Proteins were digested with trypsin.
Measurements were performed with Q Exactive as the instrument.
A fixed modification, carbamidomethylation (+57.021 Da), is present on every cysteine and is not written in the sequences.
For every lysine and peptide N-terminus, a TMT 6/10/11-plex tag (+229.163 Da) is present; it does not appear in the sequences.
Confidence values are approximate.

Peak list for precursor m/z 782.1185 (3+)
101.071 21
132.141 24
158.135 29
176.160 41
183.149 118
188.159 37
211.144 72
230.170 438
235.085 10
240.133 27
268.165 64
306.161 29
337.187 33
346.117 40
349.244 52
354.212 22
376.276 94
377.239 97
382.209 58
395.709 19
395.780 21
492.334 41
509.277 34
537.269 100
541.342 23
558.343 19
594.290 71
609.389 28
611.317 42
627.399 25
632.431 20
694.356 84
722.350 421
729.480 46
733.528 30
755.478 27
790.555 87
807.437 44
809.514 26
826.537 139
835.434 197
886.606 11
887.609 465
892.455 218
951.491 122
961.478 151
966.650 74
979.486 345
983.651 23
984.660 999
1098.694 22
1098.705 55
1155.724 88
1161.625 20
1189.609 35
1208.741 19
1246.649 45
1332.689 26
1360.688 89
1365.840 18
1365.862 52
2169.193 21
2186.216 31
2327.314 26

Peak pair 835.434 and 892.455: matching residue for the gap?
The residue matching the gap of 57.021 is glycine (G), residue mass 57.021.

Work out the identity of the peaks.
y(1)	376.276
y(2)	733.528
y(3)	790.555
y(3)²⁺	395.780
y(4)	887.609
y(5)	984.660
y(6)	1098.705
y(7)	1155.724
y(9)	1365.862
b(1)	377.239
b(2)	537.269
b(3)	594.290
b(4)	722.350
b(5)	835.434
b(6)	892.455
b(7)	979.486
b(10)	1246.649
b(11)	1360.688
y(6)-NH3²⁺	541.342
b(7)-H2O	961.478
a(1)	349.244
a(2)	509.277
a(4)	694.356
a(5)	807.437
a(7)	951.491
a(11)	1332.689
int PL-CO	183.149
int PL	211.144
int PLG	268.165
int CGQ	346.117
int PLGN	382.209
int PPGK	609.389
immonium Q	101.071
tag ion	230.170

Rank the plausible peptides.
FCGQLGSPLGNPPGKK - 99%

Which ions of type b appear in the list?
b1, b2, b3, b4, b5, b6, b7, b10 and b11.

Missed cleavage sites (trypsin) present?
Missed cleavages: 1; C-terminal to K15.